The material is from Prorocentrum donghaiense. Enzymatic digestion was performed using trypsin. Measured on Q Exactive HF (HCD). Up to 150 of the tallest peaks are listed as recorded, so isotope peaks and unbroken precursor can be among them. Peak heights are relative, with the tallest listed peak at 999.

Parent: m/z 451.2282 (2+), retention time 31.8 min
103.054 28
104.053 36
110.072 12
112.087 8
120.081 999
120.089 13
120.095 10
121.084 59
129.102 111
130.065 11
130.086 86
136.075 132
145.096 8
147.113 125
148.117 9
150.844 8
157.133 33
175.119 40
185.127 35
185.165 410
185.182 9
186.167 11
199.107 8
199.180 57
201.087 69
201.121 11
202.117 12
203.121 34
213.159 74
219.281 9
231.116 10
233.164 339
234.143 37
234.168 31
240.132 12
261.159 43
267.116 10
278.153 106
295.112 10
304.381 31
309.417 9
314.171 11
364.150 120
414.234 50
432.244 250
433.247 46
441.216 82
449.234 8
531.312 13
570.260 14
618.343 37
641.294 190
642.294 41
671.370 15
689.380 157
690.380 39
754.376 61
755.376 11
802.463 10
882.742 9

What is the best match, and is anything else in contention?
FLAEYMK
Reliability: 0.99

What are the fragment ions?
147.113 [y1], 278.153 [y2], 441.216 [y3], 570.260 [y4], 641.294 [y5], 754.376 [y6], 261.159 [b2], 129.102 [y1-H2O], 130.086 [y1-NH3], 233.164 [a2], 157.133 [int(LA-CO)], 185.127 [int(LA)], 201.087 [int(AE)], 267.116 [int(YM-CO)], 295.112 [int(YM)], 314.171 [int(LAE)], 364.150 [int(AEY)], 104.053 [M immonium], 120.081 [F immonium], 136.075 [Y immonium], 121.084 [F immonium iso1], 148.117 [y1 iso1], 234.168 [a2 iso1], 642.294 [y5 iso1], 755.376 [y6 iso1]

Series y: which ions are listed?
y1, y2, y3, y4, y5 and y6.

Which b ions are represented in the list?
b2.

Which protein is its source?
EF-hand domain-containing protein (PCOR1329_LOCUS70108, A0ABN9WS72, Prorocentrum cordatum), residues 323 to 329.